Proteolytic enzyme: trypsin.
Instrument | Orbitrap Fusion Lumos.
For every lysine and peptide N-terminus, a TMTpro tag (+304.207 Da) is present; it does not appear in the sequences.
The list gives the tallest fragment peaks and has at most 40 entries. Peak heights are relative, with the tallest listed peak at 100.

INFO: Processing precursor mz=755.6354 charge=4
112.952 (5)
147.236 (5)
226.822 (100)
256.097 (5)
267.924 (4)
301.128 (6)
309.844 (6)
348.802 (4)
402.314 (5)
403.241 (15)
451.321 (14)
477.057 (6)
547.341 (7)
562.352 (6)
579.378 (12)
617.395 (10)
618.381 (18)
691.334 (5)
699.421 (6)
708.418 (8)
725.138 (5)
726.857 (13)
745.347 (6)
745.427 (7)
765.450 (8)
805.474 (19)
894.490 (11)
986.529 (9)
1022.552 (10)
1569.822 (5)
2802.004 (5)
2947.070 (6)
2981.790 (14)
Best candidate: ELAFEQMNNAEYIEVEPEQK - fairly confident, 90%
Mods: only the fixed ones; Theoretical neutral mass: 3018.5141 Da; Mass error: -0.5 ppm; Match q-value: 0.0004; Observed mass: 3018.512 Da; Residues whose order the peaks leave open: E1-L2, M7-E16
Peak identities:
112.952 (5) (unassigned)
147.236 (5) (unassigned)
226.822 (100) (unassigned)
256.097 (5) (unassigned)
267.924 (4) (unassigned)
301.128 (6) (unassigned)
309.844 (6) (unassigned)
348.802 (4) (unassigned)
402.314 (5) (unassigned)
403.241 (15) (y(4)^2)
451.321 (14) (y(1))
477.057 (6) (unassigned)
547.341 (7) (b(2))
562.352 (6) (y(2)-NH3)
579.378 (12) (y(2))
617.395 (10) (unassigned)
618.381 (18) (b(3))
691.334 (5) (unassigned)
699.421 (6) (unassigned)
708.418 (8) (y(3))
725.138 (5) (unassigned)
726.857 (13) (unassigned)
745.347 (6) (unassigned)
745.427 (7) (unassigned)
765.450 (8) (b(4))
805.474 (19) (y(4))
894.490 (11) (b(5))
986.529 (9) (unassigned)
1022.552 (10) (b(6))
1569.822 (5) (unassigned)
2802.004 (5) (unassigned)
2947.070 (6) (unassigned)
2981.790 (14) (unassigned)